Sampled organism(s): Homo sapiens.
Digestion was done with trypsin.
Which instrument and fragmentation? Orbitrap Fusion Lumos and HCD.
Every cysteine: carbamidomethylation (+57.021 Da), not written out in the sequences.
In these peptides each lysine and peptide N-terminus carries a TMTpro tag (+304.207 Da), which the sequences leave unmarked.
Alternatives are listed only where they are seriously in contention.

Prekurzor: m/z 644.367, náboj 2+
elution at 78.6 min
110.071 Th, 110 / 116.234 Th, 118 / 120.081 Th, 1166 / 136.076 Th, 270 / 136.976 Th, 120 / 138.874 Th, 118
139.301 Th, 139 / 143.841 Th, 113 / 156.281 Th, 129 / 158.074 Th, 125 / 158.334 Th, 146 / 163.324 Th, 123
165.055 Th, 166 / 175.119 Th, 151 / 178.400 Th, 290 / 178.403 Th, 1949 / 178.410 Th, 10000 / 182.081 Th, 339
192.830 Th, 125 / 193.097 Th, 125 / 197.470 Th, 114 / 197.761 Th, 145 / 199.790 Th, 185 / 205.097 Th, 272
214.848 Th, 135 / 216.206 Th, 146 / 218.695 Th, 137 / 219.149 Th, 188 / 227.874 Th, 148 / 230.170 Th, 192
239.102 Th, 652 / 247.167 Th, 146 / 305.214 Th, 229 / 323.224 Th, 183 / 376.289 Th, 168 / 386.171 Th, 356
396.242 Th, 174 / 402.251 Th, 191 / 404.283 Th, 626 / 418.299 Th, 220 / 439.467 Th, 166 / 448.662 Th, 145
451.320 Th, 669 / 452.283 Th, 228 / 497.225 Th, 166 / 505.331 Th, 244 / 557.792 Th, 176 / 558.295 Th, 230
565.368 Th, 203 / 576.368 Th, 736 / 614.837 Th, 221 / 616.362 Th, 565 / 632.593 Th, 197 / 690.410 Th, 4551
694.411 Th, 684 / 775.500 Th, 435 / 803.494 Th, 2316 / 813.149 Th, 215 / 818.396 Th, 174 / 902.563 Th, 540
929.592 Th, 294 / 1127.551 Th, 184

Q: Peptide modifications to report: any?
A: Nope.

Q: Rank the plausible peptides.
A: VTANIVFGY [very high, 99%]

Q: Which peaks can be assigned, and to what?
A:
y1+ +Y: 182.081
y2+ +G: 239.102
y3+ +F: 386.171
b1+ +V: 404.283
b2+ +T: 505.331
b3+ +A: 576.368
b4+ +N: 690.410
b5+ +I: 803.494
b6+ +V: 902.563
a1+: 376.289
a5+: 775.500
Imm-F: 120.081
Imm-Y: 136.076
intact tag: 305.214

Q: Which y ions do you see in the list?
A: y1, y2 and y3.